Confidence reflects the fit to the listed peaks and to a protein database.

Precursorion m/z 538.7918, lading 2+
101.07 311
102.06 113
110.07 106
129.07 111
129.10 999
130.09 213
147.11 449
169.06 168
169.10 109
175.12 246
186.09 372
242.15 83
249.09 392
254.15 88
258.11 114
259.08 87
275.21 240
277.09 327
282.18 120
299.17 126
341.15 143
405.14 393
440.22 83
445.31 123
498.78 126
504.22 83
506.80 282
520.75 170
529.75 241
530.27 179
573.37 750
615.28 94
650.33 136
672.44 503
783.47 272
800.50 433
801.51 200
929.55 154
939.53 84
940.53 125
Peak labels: {"101.07": "imm Q", "102.06": "imm E", "129.07": "internal GA", "129.10": "y1-H2O", "130.09": "y1-NH3", "147.11": "y1", "186.09": "internal GAG", "242.15": "internal AGI", "249.09": "a2", "258.11": "internal EQ", "259.08": "b2-H2O", "275.21": "y2", "277.09": "b2", "299.17": "internal GAGI", "341.15": "b3-CH4SO", "405.14": "b3", "445.31": "y4", "504.22": "b4", "506.80": "p-CH4SO++", "573.37": "y6", "672.44": "y7", "783.47": "y8-NH3", "800.50": "y8", "929.55": "y9"}
Proposed peptide: M[+15.9949]EQVGAGIKK
Reliability: 0.99
Mods: oxidation on M1
Error: -0.5 ppm
Backbone bonds with an ion: 7 of 9
Measured neutral mass: 1075.569 Da

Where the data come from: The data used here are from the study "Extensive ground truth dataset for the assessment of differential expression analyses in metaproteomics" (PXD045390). Protein cleavage by trypsin. How were the spectra acquired? On Orbitrap Exploris 480, using HCD.